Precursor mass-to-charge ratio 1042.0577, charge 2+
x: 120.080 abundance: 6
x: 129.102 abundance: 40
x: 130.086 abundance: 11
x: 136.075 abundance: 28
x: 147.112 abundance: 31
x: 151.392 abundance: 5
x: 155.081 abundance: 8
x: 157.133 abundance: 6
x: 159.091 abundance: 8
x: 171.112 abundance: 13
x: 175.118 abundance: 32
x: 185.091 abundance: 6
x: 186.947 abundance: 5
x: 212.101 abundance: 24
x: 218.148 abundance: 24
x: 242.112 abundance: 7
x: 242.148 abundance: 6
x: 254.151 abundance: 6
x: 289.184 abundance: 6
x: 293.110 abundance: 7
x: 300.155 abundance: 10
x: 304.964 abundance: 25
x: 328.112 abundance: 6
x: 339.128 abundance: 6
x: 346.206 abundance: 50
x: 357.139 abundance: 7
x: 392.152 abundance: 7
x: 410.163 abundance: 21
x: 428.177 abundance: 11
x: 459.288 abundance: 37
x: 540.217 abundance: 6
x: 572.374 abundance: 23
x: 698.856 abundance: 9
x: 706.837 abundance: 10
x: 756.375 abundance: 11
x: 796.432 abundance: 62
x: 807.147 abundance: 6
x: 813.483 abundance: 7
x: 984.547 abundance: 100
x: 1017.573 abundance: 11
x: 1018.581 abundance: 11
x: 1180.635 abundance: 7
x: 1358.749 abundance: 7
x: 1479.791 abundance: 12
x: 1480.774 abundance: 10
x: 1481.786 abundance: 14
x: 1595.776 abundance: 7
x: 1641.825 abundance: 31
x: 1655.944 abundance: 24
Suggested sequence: DPGSAPSLGDRVPYVIIGAAK
Assignment confidence: confident, 99%
Elemental formula: C93H151N25O29
Matched intensity: 59%
Protein match: DNA polymerase delta catalytic subunit (Pold1, P52431)
Position in protein: 909-929
Measured neutral mass: 2082.101 Da
Fragment matches:
| m/z | ion |
|---|---|
| 147.112 | y1 |
| 218.148 | y2 |
| 289.184 | y3 |
| 346.206 | y4 |
| 459.288 | y5 |
| 572.374 | y6 |
| 1358.749 | y13 |
| 1655.944 | y16 |
| 984.547 | y20 2+ |
| 357.139 | b4 |
| 428.177 | b5 |
| 706.837 | b14 2+ |
| 756.375 | b15 2+ |
| 129.102 | y1-H2O |
| 130.086 | y1-NH3 |
| 339.128 | b4-H2O |
| 410.163 | b5-H2O |
| 185.091 | a2 |
| 242.112 | a3 |
| 155.081 | int. PG |
| 171.112 | int. LG |
| 242.148 | int. IGA |
| 136.075 | immonium Y |

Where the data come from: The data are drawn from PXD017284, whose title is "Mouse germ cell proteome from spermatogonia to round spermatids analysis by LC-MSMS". Sample origin: Mus musculus. Sample conditions: material: male germ cells; fraction: fraction 4. Digestion was done with trypsin. Mass spectrometer: Q Exactive HF. Fragmentation method: HCD.